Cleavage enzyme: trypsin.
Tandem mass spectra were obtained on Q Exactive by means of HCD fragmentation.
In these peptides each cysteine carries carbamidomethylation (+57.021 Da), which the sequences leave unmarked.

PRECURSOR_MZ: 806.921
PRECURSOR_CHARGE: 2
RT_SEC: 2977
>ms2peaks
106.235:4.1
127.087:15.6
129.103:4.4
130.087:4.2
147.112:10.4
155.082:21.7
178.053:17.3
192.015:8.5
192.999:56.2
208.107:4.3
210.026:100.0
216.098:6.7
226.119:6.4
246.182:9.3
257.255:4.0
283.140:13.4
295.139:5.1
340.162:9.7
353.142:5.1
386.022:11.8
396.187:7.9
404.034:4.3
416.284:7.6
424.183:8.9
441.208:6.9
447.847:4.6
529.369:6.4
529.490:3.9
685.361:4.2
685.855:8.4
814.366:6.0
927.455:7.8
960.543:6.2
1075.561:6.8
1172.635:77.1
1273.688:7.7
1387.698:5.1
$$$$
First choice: GPANTPDSACLLGIVK
Match confidence: 99%
PTMs: only the fixed ones
Elemental formula: C69H117N19O23S
Share of listed intensity explained: 50%
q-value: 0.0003
Matched peaks: a(2) 127.087, y(1)-H2O 129.103, y(1)-NH3 130.087, y(1) 147.112, b(2) 155.082, b(3)-H2O 208.107, internal NT 216.098, b(3) 226.119, y(2) 246.182, internal PAN 283.140, b(4) 340.162, y(4) 416.284, b(5)-NH3 424.183, b(5) 441.208, y(5) 529.369, y(13)-H2O^2 685.361, y(13)-NH3^2 685.855, y(9) 960.543, y(10) 1075.561, y(11) 1172.635, y(12) 1273.688, y(13) 1387.698